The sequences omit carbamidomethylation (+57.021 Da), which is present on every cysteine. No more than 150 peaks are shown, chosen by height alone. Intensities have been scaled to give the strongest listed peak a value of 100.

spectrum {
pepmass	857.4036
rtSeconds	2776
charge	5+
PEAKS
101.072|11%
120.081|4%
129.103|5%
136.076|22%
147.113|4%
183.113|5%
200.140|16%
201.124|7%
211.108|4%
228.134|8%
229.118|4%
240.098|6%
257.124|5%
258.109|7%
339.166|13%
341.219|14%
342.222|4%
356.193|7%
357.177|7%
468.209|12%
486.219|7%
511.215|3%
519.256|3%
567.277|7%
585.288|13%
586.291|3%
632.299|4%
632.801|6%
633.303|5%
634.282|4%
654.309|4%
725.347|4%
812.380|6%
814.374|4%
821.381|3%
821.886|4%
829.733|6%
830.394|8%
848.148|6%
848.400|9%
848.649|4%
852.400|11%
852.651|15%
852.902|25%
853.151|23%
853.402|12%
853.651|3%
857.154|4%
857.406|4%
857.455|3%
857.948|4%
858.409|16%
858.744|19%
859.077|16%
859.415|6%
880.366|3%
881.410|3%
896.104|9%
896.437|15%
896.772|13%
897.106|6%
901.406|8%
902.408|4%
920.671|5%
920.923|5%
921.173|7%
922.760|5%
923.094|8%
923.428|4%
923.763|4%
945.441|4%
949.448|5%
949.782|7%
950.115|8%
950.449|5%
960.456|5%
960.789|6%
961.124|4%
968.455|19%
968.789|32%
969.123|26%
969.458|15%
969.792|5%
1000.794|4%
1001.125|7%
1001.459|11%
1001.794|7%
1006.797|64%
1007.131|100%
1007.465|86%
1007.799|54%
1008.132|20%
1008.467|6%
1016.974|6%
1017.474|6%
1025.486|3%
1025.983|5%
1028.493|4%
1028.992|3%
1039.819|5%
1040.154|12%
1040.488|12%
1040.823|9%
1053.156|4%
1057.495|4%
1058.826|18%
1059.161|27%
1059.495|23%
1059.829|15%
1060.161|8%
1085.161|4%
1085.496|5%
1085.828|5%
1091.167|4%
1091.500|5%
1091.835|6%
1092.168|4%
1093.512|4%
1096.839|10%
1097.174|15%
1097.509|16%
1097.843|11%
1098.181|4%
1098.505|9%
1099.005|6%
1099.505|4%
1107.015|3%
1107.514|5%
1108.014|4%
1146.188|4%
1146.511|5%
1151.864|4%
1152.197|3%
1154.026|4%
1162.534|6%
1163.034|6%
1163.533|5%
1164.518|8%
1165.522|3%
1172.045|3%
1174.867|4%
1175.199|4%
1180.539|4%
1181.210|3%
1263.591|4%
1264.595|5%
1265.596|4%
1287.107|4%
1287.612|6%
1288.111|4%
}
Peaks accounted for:
229.118,b2
357.177,b3
486.219,b4
585.288,b5
830.394,b8
1164.518,b11
1263.591,b12
211.108,b2-H2O
339.166,b3-H2O
468.209,b4-H2O
567.277,b5-H2O
654.309,b6-H2O
725.347,b7-H2O
812.380,b8-H2O
201.124,a2
857.406,prec⁵⁺
101.072,immonium Q
136.076,immonium Y
586.291,b5 isotope
1165.522,b11 isotope
1264.595,b12 isotope
1265.596,b12 2nd isotope
Matches:
#1 EVQEVSASYNGVDGCLSSTLEHQVASHHQSSNKN(deam)KKVEV - 15%
#2 EVQEVSASYNGVDGCLSSTLEHQVASHHQSSN(deam)KNKKVEV - 10%
#3 EVQEVSASYNGVDGCLSSTLEHQVASHHQ(deam)SSNKNKKVEV - 10%
#4 EVQEVSASYNGVDGCLSSTLEHQ(deam)VASHHQSSNKNKKVEV - 10%
Localization is not certain.
Observed mass: 4281.982 Da

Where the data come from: The sample was taken from Homo sapiens. The sample: strain: U2OS; material: cells; method: Q Exactive HF; fraction: F3. Which fragmentation method? HCD.